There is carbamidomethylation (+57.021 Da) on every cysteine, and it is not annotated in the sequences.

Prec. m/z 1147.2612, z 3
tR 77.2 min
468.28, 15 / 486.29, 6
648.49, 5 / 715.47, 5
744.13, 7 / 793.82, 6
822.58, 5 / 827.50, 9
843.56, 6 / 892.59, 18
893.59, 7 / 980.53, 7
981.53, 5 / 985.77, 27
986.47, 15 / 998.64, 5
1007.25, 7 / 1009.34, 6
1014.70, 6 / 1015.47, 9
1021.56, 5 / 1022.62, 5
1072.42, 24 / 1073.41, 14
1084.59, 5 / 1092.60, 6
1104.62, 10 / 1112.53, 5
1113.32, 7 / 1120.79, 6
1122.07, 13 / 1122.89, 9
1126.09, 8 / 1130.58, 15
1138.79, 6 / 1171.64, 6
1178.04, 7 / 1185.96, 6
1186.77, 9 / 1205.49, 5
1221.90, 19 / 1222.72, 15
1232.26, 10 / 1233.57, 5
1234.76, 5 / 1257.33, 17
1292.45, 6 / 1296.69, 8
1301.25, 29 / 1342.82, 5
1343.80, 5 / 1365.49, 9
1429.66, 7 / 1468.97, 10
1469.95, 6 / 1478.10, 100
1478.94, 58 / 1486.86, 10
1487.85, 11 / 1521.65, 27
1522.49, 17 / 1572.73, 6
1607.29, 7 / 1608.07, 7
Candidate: LLATSPQESAAQVMNDVVVGSHLDEEAVLAFAK (90%)
Chemical formula: C150H243N39O51S | Theoretical neutral mass: 3438.7341 Da | Error: +8.0 ppm | From protein: N5-carboxyaminoimidazole ribonucleotide synthase (purK, A0A9X5LRX1) | Order taken from the database: A3-T4, P6-Q7, E8-S9, A11-Q12, N15-D16, E25-A27, V28-K33
Peaks accounted for: 468.28 is b5-H2O, 486.29 is b5, 648.49 is y6, 822.58 is b8-H2O, 892.59 is y17++, 980.53 is b10-H2O, 985.77 is y28+++, 1007.25 is y19++, 1072.42 is y20++, 1092.60 is y10, 1122.07 is y21++, 1205.49 is y11, 1221.90 is y23++, 1232.26 is b24++, 1257.33 is y24++, 1296.69 is b13 or b25++, 1342.82 is y12, 1343.80 is y12 isotope, 1365.49 is y26++, 1429.66 is y13, 1478.10 is y28++, 1486.86 is y14, 1487.85 is y14 isotope, 1521.65 is y29++, 1607.29 is y31++

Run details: Species: Cutibacterium granulosum DSM 20700. Proteins were proteolysed with trypsin. Mass spectrometer: Orbitrap Fusion Lumos. Fragmentation method: CID. Fragments were measured at unit resolution, so match them within 0.5 m/z.